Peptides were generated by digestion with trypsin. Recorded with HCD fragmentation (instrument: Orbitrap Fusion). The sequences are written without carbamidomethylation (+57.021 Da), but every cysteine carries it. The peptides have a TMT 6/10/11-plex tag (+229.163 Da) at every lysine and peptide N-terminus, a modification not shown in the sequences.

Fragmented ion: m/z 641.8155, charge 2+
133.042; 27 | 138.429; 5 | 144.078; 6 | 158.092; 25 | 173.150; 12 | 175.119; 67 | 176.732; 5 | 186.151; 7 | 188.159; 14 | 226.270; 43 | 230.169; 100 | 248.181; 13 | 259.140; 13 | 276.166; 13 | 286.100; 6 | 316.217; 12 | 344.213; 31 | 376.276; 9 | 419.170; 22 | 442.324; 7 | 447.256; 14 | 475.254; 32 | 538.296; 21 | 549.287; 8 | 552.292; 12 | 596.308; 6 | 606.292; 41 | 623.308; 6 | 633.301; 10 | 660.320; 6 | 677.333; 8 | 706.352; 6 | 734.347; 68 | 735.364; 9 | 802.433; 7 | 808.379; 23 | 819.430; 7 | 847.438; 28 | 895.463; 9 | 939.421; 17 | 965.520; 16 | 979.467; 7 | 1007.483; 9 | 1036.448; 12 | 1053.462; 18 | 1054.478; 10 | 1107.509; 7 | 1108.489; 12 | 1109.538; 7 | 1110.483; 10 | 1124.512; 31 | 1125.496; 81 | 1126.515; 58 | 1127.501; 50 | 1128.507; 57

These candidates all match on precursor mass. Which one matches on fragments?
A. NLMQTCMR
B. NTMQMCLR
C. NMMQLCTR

The answer is C.

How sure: secure
Assigned peaks:
immonium C(cam)	133.042
y1-NH3	158.092
y1	175.119
tag ion	230.169
y2-NH3	259.140
y2	276.166
a1	316.217
b1	344.213
y3-NH3	419.170
a2	447.256
b2	475.254
y4	549.287
b3	606.292
precursor-NH3(2+)	633.301
y5-NH3	660.320
y5	677.333
a4	706.352
b4	734.347
y6	808.379
b5	847.438
y7	939.421
a6	979.467
b6	1007.483